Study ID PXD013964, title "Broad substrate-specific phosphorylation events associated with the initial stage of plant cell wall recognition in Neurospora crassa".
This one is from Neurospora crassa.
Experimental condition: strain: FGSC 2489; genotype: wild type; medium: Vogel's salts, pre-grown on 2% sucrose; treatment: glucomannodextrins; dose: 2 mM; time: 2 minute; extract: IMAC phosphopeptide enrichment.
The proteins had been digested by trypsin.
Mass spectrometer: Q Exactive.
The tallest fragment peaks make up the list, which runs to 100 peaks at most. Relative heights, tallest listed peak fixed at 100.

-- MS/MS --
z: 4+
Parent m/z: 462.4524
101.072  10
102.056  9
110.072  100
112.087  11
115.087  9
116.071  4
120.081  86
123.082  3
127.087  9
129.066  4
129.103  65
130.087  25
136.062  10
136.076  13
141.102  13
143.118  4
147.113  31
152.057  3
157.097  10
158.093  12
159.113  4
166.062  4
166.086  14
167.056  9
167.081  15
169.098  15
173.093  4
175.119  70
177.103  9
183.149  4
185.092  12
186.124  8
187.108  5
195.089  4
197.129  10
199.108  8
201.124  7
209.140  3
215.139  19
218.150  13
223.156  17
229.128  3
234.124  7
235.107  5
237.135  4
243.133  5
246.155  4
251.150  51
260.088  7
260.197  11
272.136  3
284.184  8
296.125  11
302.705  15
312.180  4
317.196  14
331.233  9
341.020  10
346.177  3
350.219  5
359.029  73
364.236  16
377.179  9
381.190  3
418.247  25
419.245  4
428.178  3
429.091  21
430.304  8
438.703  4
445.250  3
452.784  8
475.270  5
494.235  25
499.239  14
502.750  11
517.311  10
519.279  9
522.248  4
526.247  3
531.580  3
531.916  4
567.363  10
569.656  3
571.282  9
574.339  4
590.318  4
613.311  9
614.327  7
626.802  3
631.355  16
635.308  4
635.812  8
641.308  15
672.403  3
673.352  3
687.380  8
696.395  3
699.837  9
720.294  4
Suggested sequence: SPS[Phospho]PEQHKRPMDSDR - 0.60; else S[Phospho]PSPEQHKRPMDSDR - 0.35
The peaks do not settle the modification site.
Species: Neurospora crassa; Observed mass: 1845.780 Da
Ion assignments for the first candidate:
  110.072 Imm-H
  175.119 y(1)
  494.235 y(8)-NH3^2+
  167.081 b(2)-H2O
  499.239 y(12)^3+
  158.093 y(1)-NH3
  185.092 b(2)
  112.087 Imm-R-NH3
  502.750 y(8)^2+
  157.097 a(2)
  101.072 Imm-Q
  102.056 Imm-E
  377.179 y(3)
  699.837 y(11)^2+
  571.282 y(9)^2+
  635.308 y(10)^2+
  438.703 y(7)^2+
  720.294 y(6)
  272.136 y(2)-H2O
  626.802 y(10)-NH3^2+
  381.190 y(9)^3+